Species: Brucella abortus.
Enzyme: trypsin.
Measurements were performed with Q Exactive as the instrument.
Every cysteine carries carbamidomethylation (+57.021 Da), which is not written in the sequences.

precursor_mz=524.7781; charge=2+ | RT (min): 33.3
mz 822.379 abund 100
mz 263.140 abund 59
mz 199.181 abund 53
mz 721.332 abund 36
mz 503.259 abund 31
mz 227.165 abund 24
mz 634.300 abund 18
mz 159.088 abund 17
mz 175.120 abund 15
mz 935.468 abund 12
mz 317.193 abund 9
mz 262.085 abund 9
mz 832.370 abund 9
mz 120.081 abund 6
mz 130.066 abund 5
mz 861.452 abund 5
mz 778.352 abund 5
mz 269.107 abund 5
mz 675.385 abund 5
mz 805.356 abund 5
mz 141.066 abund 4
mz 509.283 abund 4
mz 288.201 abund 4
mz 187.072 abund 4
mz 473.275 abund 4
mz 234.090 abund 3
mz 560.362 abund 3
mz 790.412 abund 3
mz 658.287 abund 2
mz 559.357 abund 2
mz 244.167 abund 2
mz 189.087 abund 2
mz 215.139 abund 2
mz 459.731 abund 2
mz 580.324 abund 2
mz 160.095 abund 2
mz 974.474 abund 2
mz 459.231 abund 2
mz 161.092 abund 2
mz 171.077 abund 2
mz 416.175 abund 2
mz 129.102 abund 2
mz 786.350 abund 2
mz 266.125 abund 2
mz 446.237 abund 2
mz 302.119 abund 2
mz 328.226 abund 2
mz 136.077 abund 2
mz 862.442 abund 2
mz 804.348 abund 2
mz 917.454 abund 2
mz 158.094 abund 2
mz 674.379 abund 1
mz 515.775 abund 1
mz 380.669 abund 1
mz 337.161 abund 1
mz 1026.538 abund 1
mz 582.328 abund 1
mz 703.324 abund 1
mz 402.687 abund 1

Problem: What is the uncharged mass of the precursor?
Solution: 1047.542 Da [(m/z − 1.00728) × 2].

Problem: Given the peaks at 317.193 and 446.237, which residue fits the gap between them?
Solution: The residue matching the gap of 129.044 is glutamate (E), residue mass 129.043.

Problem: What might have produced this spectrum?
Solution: LLTSMGEAAR
Confidence: almost certain
Alternative assignments: none found

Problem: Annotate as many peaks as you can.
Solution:
y1-NH3	158.094
int(TS-CO)	161.092
int(TS-H2O)	171.077
y1	175.120
int(GE)	187.072
int(TS)	189.087
a2	199.181
int(LT)	215.139
y3	317.193
b3	328.226
y8-H2O++	402.687
y4	446.237
y9-H2O++	459.231
y9-H2O++ M+1	459.731
y5	503.259
parent-H2O++	515.775
y6	634.300
y7-H2O	703.324
y7	721.332
y8-NH3	805.356
y8	822.379
y9-H2O	917.454
y9	935.468